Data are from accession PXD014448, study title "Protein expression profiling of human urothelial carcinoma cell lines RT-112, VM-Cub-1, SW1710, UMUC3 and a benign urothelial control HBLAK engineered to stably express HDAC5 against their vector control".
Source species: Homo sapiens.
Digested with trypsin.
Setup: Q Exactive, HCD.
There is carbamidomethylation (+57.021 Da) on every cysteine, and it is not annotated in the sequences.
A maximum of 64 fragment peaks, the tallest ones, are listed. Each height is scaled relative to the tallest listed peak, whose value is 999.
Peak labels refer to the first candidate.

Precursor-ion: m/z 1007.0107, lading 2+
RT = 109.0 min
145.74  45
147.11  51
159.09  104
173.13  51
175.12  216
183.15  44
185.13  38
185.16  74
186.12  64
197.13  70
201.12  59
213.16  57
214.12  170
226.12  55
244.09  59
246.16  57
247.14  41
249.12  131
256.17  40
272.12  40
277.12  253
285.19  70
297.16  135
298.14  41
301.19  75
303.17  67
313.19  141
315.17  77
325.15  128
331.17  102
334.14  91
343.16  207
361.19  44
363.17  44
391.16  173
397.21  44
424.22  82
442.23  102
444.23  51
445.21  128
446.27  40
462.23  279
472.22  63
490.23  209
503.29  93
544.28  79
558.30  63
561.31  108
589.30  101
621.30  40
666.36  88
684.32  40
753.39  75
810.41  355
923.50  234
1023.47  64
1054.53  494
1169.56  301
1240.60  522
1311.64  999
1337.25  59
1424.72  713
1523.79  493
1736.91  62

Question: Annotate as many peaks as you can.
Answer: 175.12 y1 +R | 246.16 y2 +A | 446.27 y4 +SL | 503.29 y5 +G | 666.36 y6 +Y | 753.39 y7 +S | 810.41 y8 +G | 923.50 y9 +L | 1054.53 y10 +M | 1169.56 y11 +D | 1240.60 y12 +A | 1311.64 y13 +A | 1424.72 y14 +I | 1523.79 y15 +V | 1736.91 y18 +GGV | 277.12 b2 +FE | 334.14 b3 +G | 391.16 b4 +G | 490.23 b5 +V | 589.30 b6 +V | 472.22 b5-H2O | 249.12 a2 | 363.17 a4 | 462.23 a5 | 173.13 int. SL-CO | 185.13 int. IA | 185.16 int. VI-CO | 201.12 int. SL | 213.16 int. VI | 214.12 int. GGV | 244.09 int. EGG | 256.17 int. GVV | 313.19 int. GGVV | 343.16 int. EGGV

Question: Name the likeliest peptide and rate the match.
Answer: FEGGVVIAADMLGSYGSLAR
Match probability: 99%

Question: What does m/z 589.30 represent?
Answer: Assignment for m/z 589.30: b6, i.e. the first 6 residues (FEGGVV), charge 1+.

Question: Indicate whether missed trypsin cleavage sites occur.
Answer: The peptide contains none.